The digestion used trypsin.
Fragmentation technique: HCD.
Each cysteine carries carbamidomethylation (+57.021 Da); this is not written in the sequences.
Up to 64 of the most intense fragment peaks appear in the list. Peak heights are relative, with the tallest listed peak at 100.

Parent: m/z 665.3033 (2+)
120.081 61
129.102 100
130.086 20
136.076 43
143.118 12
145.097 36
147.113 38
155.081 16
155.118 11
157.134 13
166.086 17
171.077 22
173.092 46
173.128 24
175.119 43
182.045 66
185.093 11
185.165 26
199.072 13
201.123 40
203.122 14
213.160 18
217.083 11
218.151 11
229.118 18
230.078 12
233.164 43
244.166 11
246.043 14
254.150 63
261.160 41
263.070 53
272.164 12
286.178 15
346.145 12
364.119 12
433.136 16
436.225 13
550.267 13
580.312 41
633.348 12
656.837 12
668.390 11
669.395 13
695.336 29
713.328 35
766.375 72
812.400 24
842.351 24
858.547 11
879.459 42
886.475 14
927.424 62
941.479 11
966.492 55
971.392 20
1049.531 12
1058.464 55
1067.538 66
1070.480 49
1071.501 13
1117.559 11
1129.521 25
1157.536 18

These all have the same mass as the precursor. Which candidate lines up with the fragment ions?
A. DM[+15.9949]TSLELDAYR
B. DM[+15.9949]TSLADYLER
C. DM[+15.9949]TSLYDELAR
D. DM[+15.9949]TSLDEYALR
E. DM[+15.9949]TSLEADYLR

B; DM[+15.9949]TSLADYLER. Matched ions (b and y): 7 for A, 9 for B, 7 for C, 7 for D and 7 for E.

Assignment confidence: 99%
Identified fragments: 175.119: y1; 580.312: y4; 695.336: y5; 766.375: y6; 879.459: y7; 966.492: y8; 1067.538: y9; 263.070: b2; 364.119: b3; 1049.531: y9-H2O; 199.072: b2-CH4SO; 433.136: b4-H2O; 254.150: int. SLA-H2O; 272.164: int. SLA; 136.076: imm. Y